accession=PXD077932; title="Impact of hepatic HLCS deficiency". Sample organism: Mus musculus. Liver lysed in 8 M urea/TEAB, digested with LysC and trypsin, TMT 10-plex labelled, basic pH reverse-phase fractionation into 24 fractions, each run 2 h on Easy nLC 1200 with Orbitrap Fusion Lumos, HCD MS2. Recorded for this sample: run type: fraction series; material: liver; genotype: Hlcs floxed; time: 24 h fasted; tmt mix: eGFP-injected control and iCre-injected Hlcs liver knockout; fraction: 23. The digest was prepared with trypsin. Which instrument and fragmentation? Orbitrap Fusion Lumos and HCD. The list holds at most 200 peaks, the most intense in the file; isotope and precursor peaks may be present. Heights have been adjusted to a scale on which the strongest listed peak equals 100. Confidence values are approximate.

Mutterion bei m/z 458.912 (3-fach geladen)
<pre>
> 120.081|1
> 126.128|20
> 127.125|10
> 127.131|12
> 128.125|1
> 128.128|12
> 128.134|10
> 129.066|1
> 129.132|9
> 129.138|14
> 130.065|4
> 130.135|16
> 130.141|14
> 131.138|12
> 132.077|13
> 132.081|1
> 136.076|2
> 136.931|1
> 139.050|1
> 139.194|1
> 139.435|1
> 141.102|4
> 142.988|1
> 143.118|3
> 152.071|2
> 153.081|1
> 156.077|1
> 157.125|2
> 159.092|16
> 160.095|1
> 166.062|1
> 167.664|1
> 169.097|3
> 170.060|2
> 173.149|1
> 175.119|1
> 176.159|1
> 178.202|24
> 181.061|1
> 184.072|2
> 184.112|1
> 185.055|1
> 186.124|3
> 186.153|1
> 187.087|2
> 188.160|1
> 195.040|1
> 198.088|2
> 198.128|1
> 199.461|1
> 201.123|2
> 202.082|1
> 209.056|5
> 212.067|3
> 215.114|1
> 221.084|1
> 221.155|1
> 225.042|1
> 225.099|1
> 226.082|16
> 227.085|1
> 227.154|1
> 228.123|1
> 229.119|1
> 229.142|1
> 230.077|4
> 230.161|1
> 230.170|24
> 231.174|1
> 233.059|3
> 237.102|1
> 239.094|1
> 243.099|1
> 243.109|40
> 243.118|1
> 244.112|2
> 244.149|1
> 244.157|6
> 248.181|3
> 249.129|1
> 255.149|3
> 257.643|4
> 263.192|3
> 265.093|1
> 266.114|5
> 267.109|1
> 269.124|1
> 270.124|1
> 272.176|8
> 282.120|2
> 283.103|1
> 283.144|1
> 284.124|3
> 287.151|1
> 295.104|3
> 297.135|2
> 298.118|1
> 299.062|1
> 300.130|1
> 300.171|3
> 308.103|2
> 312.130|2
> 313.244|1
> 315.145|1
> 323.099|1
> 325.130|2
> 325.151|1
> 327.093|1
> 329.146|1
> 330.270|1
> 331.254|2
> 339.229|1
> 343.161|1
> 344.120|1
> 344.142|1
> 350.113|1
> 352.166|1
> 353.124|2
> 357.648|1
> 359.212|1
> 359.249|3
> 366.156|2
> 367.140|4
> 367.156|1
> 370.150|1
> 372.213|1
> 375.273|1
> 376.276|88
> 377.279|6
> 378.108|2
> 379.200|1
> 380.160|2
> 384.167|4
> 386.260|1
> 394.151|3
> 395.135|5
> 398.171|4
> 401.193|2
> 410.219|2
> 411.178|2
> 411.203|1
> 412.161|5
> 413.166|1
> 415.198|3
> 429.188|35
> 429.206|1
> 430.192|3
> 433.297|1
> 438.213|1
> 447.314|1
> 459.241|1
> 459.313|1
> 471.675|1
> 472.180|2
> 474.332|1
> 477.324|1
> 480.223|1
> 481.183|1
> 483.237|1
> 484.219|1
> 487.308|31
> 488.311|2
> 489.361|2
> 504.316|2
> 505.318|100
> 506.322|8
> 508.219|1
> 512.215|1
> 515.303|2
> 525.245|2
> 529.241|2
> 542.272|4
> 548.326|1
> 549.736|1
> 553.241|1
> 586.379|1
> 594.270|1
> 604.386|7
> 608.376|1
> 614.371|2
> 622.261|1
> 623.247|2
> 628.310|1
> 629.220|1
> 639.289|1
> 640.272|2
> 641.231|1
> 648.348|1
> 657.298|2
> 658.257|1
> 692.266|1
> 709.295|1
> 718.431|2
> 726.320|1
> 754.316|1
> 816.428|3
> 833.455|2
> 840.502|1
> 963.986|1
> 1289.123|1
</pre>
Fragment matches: y1+ 376.28; y2+ 505.32; y3+ 604.39; y4+ 718.43; y5+ 833.46; b2+ 243.11; b3+ 429.19; b4+ 542.27; b5+ 657.30; y1-NH3+ 359.25; y2-H2O+ 487.31; y2-H2O++ 244.16; y3-H2O+ 586.38; y5-NH3+ 816.43; b2-H2O+ 225.10; b2-NH3+ 226.08; b3-H2O+ 411.18; b3-NH3+ 412.16; b4-NH3+ 525.25; b5-H2O+ 639.29; b5-NH3+ 640.27; b6-NH3+ 754.32; a2+ 215.11; a3+ 401.19; ID-CO internal 201.12; DN-CO internal 202.08; ID internal 229.12; DN internal 230.08; WI-CO internal 272.18; QW-CO internal 287.15; WI internal 300.17; QW internal 315.15; DNV internal 329.15; IDN internal 343.16; WID internal 415.20; WIDN internal 529.24; imm W 159.09; tag ion 230.17; tag reporter 126.13; tag reporter 127.13; tag reporter 127.13; tag reporter 128.13; tag reporter 128.13; tag reporter 128.13; tag reporter 129.13; tag reporter 129.14; tag reporter 130.14; tag reporter 130.14; tag reporter 131.14; imm W isotope 160.10; b2-NH3+ isotope 227.09; tag ion isotope 231.17; b2+ isotope 244.11; y1+ isotope 377.28; b3-NH3+ isotope 413.17; b3+ isotope 430.19; y2-H2O+ isotope 488.31; y2+ isotope 506.32
Proposed peptide: NQWIDNVEK(tmt) (confidence 99%)
Calculated mass: 1373.7142 Da; Organism: Mus musculus; Neutral mass: 1373.714 Da; Stretches of unproven order: N1-Q2